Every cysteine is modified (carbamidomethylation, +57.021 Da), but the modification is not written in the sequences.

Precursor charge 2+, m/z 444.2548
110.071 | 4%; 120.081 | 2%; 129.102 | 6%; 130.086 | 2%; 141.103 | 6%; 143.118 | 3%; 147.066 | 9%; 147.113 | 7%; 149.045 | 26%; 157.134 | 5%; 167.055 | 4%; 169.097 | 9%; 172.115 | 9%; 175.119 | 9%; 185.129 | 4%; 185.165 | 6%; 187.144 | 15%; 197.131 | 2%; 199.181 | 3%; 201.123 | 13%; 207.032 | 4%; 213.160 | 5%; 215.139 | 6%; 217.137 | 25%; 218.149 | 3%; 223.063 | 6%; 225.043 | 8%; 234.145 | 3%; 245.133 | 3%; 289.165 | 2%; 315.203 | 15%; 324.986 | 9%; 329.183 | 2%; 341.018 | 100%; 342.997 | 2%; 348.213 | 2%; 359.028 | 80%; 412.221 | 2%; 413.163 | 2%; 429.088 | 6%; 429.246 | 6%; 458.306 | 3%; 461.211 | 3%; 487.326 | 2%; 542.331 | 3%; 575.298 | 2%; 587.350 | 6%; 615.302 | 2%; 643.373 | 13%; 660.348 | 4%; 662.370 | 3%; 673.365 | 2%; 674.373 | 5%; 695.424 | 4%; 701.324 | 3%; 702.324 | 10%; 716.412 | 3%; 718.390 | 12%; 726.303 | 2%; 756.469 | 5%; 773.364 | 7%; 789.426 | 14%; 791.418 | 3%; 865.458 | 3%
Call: MLTINPAK
Estimated probability: 99%
PTMs: none; Chemical formula: C39H70N10O11S; Calculated mass: 886.4946 Da; Precursor mass error: +0.5 ppm; Precursor neutral mass: 886.495 Da; Residues the ladder does not order: none
Peak annotations:
y1-18: 129.102
y1-17: 130.086
y1: 147.113
y2-17: 201.123
a2: 217.137
y2: 218.149
b2: 245.133
y3: 315.203
y4-17: 412.221
y4: 429.246
y5: 542.331
y6: 643.373
y7: 756.469

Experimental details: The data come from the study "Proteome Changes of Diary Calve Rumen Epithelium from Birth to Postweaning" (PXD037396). Sample from Bos taurus. The sample: strain: Holstein; material: rumen epithelium. Cleavage enzyme: trypsin. Mass spectrometer: Q Exactive HF. Fragmentation method: HCD.